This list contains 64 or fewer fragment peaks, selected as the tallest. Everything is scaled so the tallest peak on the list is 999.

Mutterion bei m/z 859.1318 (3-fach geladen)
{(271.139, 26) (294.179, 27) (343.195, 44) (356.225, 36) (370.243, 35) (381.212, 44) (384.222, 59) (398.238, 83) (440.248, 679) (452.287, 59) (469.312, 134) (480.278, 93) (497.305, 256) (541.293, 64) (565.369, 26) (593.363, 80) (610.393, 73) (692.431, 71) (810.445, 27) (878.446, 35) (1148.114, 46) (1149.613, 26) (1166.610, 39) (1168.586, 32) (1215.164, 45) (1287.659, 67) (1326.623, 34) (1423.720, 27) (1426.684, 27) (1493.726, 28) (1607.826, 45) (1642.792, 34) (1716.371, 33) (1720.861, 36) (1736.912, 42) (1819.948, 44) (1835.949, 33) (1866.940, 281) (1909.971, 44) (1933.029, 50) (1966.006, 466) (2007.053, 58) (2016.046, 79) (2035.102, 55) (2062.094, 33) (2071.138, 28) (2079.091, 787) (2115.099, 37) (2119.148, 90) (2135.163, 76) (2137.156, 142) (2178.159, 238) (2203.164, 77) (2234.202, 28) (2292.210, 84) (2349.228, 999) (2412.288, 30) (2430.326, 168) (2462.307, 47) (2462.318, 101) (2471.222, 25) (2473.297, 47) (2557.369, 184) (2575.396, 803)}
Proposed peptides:
1) LLGNVLVC(cam)VLAHHFGKEFTPPVQ (prob. 99%)
Molecular formula: C120H187N31O30S
Share of listed intensity explained: 76%
Protein: Hemoglobin subunit beta (HBB, P68871)
Protein positions: 106-128
Precursor neutral mass: 2574.374 Da
Termini: one end was not made by the enzyme
Residues the ladder does not order: C8-V9, L10-A11, F14-F18, P21-V22
Assigned peaks: y3 = 343.195 | y4 = 440.248 | y5 = 541.293 | y10 = 1149.613 | y12 = 1423.720 | y14 = 1607.826 | y16 = 1866.940 | y17 = 1966.006 | y18 = 2079.091 | y19 = 2178.159 | y20 = 2292.210 | y21 = 2349.228 | y22 = 2462.307 | b4 = 398.238 | b5 = 497.305 | b6 = 610.393 | b18 = 2035.102 | b22^2 = 1215.164 | y18-17 = 2062.094 | y21-17^2 = 1166.610 | b4-17 = 381.212 | b5-17 = 480.278 | b6-17 = 593.363 | b7-17 = 692.431 | b19-17 = 2119.148 | b22-17 = 2412.288 | a5 = 469.312 | precursor = 2575.396 | internal GNV = 271.139 | internal LGNV = 384.222

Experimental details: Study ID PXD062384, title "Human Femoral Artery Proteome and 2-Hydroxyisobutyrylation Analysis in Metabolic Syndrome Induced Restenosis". The biological material was derived from Homo sapiens. Protease used: trypsin. These spectra were measured on timsTOF Pro. The software merged each recognised isotope cluster into one peak at charge 1.